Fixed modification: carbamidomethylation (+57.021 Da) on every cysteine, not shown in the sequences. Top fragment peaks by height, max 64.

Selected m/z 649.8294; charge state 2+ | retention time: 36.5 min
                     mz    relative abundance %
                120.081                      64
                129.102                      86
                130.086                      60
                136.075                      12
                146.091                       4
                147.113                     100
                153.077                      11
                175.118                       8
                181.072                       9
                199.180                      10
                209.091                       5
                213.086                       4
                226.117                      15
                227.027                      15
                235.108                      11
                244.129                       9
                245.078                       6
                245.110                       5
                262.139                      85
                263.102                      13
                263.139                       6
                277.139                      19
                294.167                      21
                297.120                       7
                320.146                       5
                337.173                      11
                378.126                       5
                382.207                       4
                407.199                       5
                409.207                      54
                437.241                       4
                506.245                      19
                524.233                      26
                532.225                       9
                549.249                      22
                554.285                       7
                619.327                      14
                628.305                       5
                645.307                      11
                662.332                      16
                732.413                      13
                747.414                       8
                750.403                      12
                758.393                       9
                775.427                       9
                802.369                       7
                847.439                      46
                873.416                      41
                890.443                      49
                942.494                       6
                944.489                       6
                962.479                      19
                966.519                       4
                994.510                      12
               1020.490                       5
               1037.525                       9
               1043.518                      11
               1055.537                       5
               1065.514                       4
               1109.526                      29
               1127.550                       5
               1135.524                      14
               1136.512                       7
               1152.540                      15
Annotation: 147.113 y1, 129.102 y1-H2O, 262.139 y2, 120.081 immonium F, 130.086 y1-NH3, 409.207 y3, 890.443 b7, 873.416 b7-NH3, 524.233 y4, 549.249 b4, 962.479 y8, 662.332 b5, 1152.540 b9, 1135.524 b9-NH3, 263.102 int(DF), 750.403 y6, 235.108 int(DF-CO), 645.307 b5-NH3, 337.173 b2, 153.077 a1, 775.427 b6, 244.129 y2-H2O, 1037.525 b8, 532.225 b4-NH3, 181.072 b1, 758.393 b6-NH3, 554.285 int(PDLID), 1020.490 b8-NH3, 245.110 y2-NH3, 378.126 int(DFD), 320.146 b2-NH3, 213.086 int(PD)
Best match: [+43.0058]-HRPDLIDFDK
Probability: 0.90
Modifications: carbamylation on the N-terminus; Elemental formula: C57H87N17O18; Error: +2.1 ppm; Explained intensity: 70%; Backbone bonds with an ion: 8 of 9; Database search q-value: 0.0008

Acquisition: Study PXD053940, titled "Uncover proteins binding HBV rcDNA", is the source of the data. Biological source: Homo sapiens. Host proteins taking part in repair of hepatitis B virus relaxed circular DNA into cccDNA were sought with an in vitro repair system. Streptavidin beads carrying biotinylated HBV rcDNA, or beads without rcDNA as control, were incubated with HepG2-NTCP-K7 cell extract, and the bound proteins were identified by mass spectrometry. Sample conditions: strain: HepG2-NTCP-K7; material: cell extract; time: 5 min; extract: streptavidin bead pull-down, urea elution. The protease here was trypsin. Mass spectrometer: Orbitrap Exploris 480. Fragmentation method: HCD.